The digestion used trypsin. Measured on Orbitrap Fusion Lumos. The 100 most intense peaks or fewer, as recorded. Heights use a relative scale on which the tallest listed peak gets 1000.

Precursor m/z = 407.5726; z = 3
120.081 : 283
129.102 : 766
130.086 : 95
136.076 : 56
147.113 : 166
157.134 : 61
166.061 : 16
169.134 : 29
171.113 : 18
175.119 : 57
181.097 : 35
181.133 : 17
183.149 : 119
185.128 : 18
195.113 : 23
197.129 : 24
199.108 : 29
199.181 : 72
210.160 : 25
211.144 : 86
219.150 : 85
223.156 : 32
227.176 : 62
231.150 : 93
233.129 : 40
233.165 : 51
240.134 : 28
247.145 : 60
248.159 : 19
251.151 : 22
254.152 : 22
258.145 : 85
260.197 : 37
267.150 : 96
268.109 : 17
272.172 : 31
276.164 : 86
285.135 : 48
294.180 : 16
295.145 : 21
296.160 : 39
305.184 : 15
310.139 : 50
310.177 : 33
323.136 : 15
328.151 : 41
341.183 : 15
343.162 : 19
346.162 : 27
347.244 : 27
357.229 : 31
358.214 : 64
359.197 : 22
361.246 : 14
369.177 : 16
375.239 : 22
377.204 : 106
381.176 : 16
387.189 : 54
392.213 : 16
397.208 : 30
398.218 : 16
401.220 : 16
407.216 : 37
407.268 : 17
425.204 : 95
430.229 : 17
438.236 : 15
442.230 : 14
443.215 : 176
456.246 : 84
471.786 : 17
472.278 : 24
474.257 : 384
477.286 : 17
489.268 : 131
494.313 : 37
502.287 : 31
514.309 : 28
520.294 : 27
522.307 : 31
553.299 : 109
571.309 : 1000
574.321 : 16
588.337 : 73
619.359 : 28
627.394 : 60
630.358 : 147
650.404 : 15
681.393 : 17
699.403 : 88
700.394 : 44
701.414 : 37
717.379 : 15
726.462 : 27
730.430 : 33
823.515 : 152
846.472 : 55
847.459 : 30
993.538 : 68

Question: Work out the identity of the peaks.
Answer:
147.113: y1
377.204: y3
474.257: y4
571.309: y5
699.403: y6
846.472: y7
993.538: y8
375.239: b3
522.307: b4
650.404: b5
129.102: y1-H2O
130.086: y1-NH3
258.145: y2-H2O
359.197: y3-H2O
456.246: y4-H2O
553.299: y5-H2O
681.393: y6-H2O
210.160: b2-H2O
211.144: b2-NH3
357.229: b3-H2O
358.214: b3-NH3
730.430: b6-NH3
347.244: a3
494.313: a4
171.113: int. PT-CO
181.097: int. PT-H2O
195.113: int. PP
199.108: int. PT
219.150: int. VF-CO
247.145: int. VF
267.150: int. FF-CO
295.145: int. FF
296.160: int. PPT
310.139: int. PTE-H2O
328.151: int. PTE
425.204: int. PPTE
520.294: int. FFKP
120.081: imm F

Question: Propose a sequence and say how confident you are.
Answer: KVFFKPPTEK (very high)
Likely also present: IFHPVLNKPR (3+, m/z 407.58): y1 175.119, y2 272.172, b3 398.218, y4 514.309, y5 627.394, y6 726.462, y7 823.515